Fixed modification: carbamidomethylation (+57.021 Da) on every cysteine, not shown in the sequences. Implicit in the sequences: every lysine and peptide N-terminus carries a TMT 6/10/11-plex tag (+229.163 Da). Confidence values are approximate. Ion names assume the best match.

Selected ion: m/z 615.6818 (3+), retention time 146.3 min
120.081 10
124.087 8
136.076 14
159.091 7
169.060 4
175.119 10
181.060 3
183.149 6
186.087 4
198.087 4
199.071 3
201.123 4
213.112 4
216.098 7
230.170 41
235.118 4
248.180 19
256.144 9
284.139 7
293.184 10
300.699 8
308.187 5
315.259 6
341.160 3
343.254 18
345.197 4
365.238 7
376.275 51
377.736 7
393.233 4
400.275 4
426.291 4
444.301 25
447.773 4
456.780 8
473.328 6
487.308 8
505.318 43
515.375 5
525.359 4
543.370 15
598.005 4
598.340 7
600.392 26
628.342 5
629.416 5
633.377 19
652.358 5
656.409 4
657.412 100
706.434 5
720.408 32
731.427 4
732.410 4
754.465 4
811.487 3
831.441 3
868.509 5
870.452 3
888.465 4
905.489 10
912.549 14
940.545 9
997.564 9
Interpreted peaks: b5 657.412; y1 376.275; y2 505.318; tag ion 230.170; y4 720.408; b4 600.392; b2 444.301; y3 633.377; b1 343.254; b3 543.370; a7 912.549; y6 905.489; int(PW-CO) 256.144; b7 940.545; b8 997.564; y2-H2O 487.308; int(QS) 216.098; int(PW) 284.139; imm W 159.091; a1 315.259; a5 629.416; a3 515.375; y3-H2O++ 308.187; y6-NH3 888.465; b3-H2O 525.359; int(GQ) 186.087; int(TV) 201.123; b6 754.465; b2-H2O 426.291; int(QS-H2O) 198.087; y5-NH3 831.441; int(GPW) 341.160
Best match: LTVGGPWGQSQEK - 99%
Formula: C77[13C]8H135N19[15N]2O24; Error: +2.0 ppm; Protein match: FYN-binding protein 1 (FYB1, O15117); Measured neutral mass: 1844.024 Da; Stretches of unproven order: none

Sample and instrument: The analysed material came from Homo sapiens. Proteogenomic study of lung adenocarcinoma in never-smokers lacking EGFR and ALK alterations, integrating genome, transcriptome and TMT-based proteome and phosphoproteome of tumors and adjacent normal tissue. Tumors were classified into proliferation, immune, angiogenesis and metabolism subgroups with distinct outcomes. Each run is one high-pH fraction of a TMT 10-plex set mixing several patients' samples. The digesting enzyme was trypsin. These are HCD spectra acquired on Q Exactive.